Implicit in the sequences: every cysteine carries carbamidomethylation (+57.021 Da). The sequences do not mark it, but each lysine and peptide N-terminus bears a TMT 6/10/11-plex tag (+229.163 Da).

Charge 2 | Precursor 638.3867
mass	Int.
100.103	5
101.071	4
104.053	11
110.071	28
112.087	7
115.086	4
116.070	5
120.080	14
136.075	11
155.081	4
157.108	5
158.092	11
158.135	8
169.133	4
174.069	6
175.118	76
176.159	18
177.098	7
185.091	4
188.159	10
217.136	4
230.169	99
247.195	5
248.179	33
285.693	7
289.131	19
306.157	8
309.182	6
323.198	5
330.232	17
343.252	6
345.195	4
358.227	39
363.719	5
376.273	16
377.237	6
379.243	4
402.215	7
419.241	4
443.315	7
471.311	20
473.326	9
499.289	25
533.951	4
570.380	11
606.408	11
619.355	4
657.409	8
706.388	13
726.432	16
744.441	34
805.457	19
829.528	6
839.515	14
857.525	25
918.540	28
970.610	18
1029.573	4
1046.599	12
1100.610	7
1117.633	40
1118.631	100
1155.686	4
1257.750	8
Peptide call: QIVSSIIMR - 0.99
PTMs: only the fixed ones; Theoretical neutral mass: 1274.7583 Da; Mass error: +0.4 ppm; Backbone bonds with an ion: 8 of 8; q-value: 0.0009; Protein's organism: Nematostella vectensis; Precursor neutral mass: 1274.759 Da
Assignments: 101.071 is Q immonium; 104.053 is M immonium; 112.087 is R-NH3 immonium; 157.108 is y1-H2O; 158.092 is y1-NH3; 175.118 is y1; 230.169 is intact tag; 289.131 is y2-NH3; 306.157 is y2; 330.232 is a1; 358.227 is b1; 402.215 is y3-NH3; 419.241 is y3; 443.315 is a2; 471.311 is b2; 570.380 is b3; 619.355 is y5; 657.409 is b4; 706.388 is y6; 726.432 is b5-H2O; 744.441 is b5; 805.457 is y7; 829.528 is a6; 839.515 is b6-H2O; 857.525 is b6; 918.540 is y8; 970.610 is b7

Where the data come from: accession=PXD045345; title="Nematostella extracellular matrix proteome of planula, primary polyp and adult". The sample material stems from Nematostella vectensis. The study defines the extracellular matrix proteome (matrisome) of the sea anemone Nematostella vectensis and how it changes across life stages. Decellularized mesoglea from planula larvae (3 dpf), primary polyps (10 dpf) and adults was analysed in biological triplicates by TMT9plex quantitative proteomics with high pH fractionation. Sample conditions: material: decellularized mesoglea (extracellular matrix). Enzymatic digestion was performed using trypsin. Tandem mass spectra were obtained on Q Exactive.